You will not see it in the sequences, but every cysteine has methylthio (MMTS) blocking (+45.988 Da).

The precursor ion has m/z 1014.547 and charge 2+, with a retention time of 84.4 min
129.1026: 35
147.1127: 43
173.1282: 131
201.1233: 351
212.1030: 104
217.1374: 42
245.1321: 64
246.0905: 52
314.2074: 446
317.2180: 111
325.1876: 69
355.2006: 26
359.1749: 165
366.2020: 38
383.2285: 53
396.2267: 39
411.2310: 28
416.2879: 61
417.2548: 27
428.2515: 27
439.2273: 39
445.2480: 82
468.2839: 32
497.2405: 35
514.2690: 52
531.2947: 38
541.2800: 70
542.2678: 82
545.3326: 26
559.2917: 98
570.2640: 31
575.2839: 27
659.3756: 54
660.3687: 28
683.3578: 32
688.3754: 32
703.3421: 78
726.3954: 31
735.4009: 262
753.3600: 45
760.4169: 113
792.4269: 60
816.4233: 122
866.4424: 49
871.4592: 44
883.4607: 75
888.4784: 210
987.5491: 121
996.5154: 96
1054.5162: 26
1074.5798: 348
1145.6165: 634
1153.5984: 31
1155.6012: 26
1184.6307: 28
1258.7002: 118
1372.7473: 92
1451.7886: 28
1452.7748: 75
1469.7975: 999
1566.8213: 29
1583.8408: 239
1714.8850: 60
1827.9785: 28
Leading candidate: TVLMNPNIASVQTNEVGLK
Confidence: confident
Elemental formula: C87H150N24O29S
Monoisotopic mass: 2027.0721 Da
Intensity explained: 86%
Bond coverage: 16 of 18
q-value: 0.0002
Protein: Carbamoyl-phosphate synthase [ammonia], mitochondrial (Cps1, P07756)
Protein positions: 459-477
Protein's organism: Rattus norvegicus
Matched peaks: 129.1026 is y1-H2O; 147.1127 is y1; 173.1282 is a2; 201.1233 is b2; 212.1030 is int NP; 217.1374 is int LM-CO; 245.1321 is int LM; 246.0905 is int MN; 314.2074 is b3; 317.2180 is y3; 325.1876 is int PNI; 359.1749 is int LMN; 396.2267 is int PNIA; 416.2879 is y4; 417.2548 is a4; 439.2273 is int NPNI; 445.2480 is b4; 531.2947 is a5; 541.2800 is b5-H2O; 542.2678 is b5-NH3; 545.3326 is y5; 559.2917 is b5; 659.3756 is y6; 726.3954 is y14-H2O++; 735.4009 is y14++; 753.3600 is b7-NH3; 760.4169 is y7; 792.4269 is y15++; 866.4424 is b8-NH3; 871.4592 is y8-NH3; 888.4784 is y8; 987.5491 is y9; 1074.5798 is y10; 1145.6165 is y11; 1258.7002 is y12; 1372.7473 is y13; 1451.7886 is y14-H2O; 1452.7748 is y14-NH3; 1469.7975 is y14; 1566.8213 is y15-NH3; 1583.8408 is y15; 1714.8850 is y16; 1827.9785 is y17

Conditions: Source organism: Rattus norvegicus. Sample details: strain: BXH6 recombinant inbred; material: liver; genotype: wild type. The sample was digested using trypsin. Instrument: Orbitrap Exploris 480, HCD.